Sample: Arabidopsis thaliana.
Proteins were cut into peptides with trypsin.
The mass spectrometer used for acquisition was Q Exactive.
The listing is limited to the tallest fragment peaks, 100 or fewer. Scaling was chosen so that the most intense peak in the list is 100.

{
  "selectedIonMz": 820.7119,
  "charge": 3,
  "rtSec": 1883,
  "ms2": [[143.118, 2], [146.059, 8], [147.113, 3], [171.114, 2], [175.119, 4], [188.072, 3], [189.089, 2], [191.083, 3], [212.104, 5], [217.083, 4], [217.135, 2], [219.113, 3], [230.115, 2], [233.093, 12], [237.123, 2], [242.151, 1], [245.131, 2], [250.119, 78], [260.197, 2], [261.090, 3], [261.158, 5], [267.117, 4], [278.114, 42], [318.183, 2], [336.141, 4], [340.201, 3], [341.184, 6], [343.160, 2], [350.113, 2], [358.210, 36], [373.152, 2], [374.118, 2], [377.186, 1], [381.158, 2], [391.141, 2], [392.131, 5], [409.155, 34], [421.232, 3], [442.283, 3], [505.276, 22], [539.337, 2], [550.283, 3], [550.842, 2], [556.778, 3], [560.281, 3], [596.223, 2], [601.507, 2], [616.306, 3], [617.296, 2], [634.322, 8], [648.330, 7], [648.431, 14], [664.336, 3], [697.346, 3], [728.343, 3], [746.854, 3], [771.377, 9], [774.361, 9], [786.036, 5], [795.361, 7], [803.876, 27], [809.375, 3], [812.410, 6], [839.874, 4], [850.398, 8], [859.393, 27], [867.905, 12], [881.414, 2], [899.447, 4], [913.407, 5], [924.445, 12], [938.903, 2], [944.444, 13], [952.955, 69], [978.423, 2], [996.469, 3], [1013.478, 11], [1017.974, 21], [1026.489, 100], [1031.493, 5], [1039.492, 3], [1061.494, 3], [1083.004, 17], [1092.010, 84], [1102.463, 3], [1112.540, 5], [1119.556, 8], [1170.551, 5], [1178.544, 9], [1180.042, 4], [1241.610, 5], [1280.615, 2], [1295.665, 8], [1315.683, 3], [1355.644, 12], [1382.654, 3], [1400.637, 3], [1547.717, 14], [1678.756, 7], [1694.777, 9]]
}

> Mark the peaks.
m/z 147.11: y1 +K
m/z 261.16: y2 +N
m/z 358.21: y3 +P
m/z 505.28: y4 +F
m/z 634.32: y5 +E
m/z 771.38: y6 +H
m/z 899.45: y7 +Q
m/z 1013.48: y8 +N
m/z 1112.54: y9 +V
m/z 556.78: y9++
m/z 1241.61: y10 +E
m/z 1355.64: y11 +N
m/z 746.85: y12++ +H
m/z 803.88: y14++ +GG
m/z 867.91: y15++ +Q
m/z 924.45: y16++ +L
m/z 952.96: y17++ +G
m/z 1026.49: y18++ +F
m/z 1092.01: y19++ +M
m/z 728.34: y19+++
m/z 278.11: b2 +NY
m/z 409.16: b3 +M
m/z 978.42: b17++
m/z 340.20: y3-H2O
m/z 341.18: y3-NH3
m/z 616.31: y5-H2O
m/z 617.30: y5-NH3
m/z 377.19: y6-H2O++
m/z 996.47: y8-NH3
m/z 795.36: y14-NH3++
m/z 859.39: y15-NH3++
m/z 944.44: y17-NH3++
m/z 1017.97: y18-NH3++
m/z 1083.00: y19-H2O++
m/z 261.09: b2-NH3
m/z 391.14: b3-H2O
m/z 392.13: b3-NH3
m/z 596.22: b5-NH3
m/z 250.12: a2
m/z 381.16: a3
m/z 143.12: int(GL-CO)
m/z 171.11: int(GL)
m/z 212.10: int(PN)
m/z 217.14: int(FP-CO)
m/z 242.15: int(LQ)
m/z 245.13: int(FP)
m/z 318.18: int(FGL)
m/z 336.14: int(MFG)
m/z 343.16: int(NEV)

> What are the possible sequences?
NYMFGLQGGHNEVNQHEFPNK, very strong